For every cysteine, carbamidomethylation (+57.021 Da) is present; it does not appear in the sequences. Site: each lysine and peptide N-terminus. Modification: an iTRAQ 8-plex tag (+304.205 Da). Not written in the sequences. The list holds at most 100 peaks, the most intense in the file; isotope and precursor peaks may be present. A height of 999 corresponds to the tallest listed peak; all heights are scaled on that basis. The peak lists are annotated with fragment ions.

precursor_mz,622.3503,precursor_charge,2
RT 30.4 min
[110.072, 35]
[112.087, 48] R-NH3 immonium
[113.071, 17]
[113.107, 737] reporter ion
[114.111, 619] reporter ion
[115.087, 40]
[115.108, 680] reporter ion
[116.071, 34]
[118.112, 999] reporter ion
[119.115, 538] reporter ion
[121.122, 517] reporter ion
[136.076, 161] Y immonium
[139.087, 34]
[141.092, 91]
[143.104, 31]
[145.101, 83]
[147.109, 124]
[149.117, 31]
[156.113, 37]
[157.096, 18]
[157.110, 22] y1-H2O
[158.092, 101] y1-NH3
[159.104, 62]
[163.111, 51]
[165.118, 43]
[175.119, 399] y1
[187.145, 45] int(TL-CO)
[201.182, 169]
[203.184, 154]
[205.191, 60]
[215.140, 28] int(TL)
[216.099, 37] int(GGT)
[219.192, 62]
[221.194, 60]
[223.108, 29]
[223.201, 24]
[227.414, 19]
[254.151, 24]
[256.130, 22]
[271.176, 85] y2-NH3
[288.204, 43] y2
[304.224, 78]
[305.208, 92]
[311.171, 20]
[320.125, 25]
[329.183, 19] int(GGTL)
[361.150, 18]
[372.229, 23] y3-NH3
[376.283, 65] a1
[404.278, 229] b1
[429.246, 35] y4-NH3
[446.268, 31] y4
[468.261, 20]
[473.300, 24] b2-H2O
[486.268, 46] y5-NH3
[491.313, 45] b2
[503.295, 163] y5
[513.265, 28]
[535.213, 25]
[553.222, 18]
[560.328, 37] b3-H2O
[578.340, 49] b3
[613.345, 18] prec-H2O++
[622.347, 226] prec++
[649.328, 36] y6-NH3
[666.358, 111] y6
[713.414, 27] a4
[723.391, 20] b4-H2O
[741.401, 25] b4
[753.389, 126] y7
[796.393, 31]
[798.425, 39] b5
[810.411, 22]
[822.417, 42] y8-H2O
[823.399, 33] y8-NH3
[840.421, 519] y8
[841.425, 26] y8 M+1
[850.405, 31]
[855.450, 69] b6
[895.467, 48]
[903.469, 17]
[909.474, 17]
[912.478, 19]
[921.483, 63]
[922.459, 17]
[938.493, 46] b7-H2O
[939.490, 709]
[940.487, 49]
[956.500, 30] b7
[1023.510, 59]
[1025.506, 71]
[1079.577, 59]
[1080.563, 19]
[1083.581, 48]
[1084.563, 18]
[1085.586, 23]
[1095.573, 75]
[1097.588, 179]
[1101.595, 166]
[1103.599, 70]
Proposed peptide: VSSYGGTLR
Confidence: 99%
Next best: n/a
Formula: C47[13C]7H90N15[15N]O17 | Calculated monoisotopic mass: 1242.6875 Da | Precursor error: -1.2 ppm | Explained intensity: 67% | Observed mass: 1242.686 Da

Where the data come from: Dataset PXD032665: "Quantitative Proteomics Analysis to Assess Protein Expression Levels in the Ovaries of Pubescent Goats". Species sampled: Capra hircus. Recorded for this sample: strain: Anhui white goat; material: ovary; itraq mix: prepubertal and pubertal ovaries. Proteolysis: trypsin. Source instrument: Q Exactive HF.